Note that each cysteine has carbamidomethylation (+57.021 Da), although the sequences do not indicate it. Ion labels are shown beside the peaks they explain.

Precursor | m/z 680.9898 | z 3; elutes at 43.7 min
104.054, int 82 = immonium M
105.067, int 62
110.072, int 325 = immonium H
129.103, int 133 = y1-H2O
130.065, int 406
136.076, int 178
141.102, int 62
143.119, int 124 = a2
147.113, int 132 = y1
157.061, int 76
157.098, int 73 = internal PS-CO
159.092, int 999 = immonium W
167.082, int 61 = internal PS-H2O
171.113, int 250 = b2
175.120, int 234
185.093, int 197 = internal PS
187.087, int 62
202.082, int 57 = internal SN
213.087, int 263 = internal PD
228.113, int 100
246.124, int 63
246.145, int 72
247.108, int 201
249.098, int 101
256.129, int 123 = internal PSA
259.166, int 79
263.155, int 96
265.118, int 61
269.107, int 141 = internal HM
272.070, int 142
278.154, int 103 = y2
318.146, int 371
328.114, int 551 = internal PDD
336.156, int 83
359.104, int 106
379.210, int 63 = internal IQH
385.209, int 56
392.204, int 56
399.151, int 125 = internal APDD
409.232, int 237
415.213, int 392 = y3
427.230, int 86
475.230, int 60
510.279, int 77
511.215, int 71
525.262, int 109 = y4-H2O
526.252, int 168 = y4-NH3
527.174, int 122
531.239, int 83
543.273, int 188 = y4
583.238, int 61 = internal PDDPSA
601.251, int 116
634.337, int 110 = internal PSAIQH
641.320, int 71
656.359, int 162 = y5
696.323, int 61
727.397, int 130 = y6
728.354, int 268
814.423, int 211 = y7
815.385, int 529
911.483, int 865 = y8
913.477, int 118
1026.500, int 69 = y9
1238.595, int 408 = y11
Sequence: LGSSSNWAPDDPSAIQHMK (very high, 99%)
Modified residues: none
Calculated mass: 2039.9371 Da
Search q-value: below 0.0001
Neutral mass: 2039.948 Da
Stretches of unproven order: L1-G2, S3-A8, P9-D10

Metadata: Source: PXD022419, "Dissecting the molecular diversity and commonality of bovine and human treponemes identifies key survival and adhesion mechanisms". Cell pellets lysed in SDS/DTT with heating and sonication, FASP digestion with trypsin, desalted; nanoLC on a 50 cm C18 column with a 90 min gradient; Q Exactive data-dependent top-10 HCD. Sample details: material: cell pellet. Digestion enzyme: trypsin. Instrument of acquisition: Q Exactive.